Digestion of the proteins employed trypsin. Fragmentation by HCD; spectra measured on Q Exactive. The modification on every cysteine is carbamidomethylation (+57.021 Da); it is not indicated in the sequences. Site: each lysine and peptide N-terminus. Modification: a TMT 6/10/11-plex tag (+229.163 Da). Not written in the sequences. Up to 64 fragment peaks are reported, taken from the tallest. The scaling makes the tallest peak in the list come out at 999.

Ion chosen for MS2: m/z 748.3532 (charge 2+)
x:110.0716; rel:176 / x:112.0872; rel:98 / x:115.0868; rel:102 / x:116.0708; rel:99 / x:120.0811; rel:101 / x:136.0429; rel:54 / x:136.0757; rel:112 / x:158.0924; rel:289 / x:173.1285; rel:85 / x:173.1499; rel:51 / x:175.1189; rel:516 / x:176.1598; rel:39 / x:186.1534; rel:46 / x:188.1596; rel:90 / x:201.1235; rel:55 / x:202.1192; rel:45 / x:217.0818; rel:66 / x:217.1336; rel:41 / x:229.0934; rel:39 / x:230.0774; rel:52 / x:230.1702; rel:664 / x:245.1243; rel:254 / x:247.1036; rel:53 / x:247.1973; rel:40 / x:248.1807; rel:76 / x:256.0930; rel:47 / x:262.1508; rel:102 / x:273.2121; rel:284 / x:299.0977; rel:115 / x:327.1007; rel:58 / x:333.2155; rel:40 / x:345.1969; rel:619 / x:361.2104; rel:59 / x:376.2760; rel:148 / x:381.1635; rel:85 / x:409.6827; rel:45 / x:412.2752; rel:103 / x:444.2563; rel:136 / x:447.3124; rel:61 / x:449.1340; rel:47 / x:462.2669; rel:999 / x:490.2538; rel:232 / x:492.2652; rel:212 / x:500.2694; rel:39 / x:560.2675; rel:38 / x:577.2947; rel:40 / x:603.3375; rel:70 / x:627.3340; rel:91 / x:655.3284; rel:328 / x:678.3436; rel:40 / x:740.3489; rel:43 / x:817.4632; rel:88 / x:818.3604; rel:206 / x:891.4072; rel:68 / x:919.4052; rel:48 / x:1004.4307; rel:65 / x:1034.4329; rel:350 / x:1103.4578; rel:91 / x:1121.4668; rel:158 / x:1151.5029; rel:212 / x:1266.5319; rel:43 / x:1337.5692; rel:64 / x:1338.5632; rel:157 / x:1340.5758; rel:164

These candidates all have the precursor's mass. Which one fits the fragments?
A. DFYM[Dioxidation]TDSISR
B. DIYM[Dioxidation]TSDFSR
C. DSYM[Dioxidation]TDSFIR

A (DFYM[Dioxidation]TDSISR). Ion matches (b and y): 14 for A, 4 for B and 3 for C.

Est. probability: 0.90
Assigned peaks:
m/z 175.1189: y1
m/z 262.1508: y2
m/z 462.2669: y4
m/z 577.2947: y5
m/z 678.3436: y6
m/z 1004.4307: y8
m/z 1151.5029: y9
m/z 345.1969: b1
m/z 492.2652: b2
m/z 655.3284: b3
m/z 818.3604: b4
m/z 919.4052: b5
m/z 1034.4329: b6
m/z 1121.4668: b7
m/z 158.0924: y1-NH3
m/z 245.1243: y2-NH3
m/z 444.2563: y4-H2O
m/z 560.2675: y5-NH3
m/z 1103.4578: b7-H2O
m/z 627.3340: a3
m/z 891.4072: a5
m/z 173.1285: int(SI-CO)
m/z 201.1235: int(SI)
m/z 217.0818: int(TD)
m/z 327.1007: int(YM[Dioxidation])
m/z 112.0872: immonium R-NH3
m/z 120.0811: immonium F
m/z 136.0757: immonium Y
m/z 230.1702: cleaved tag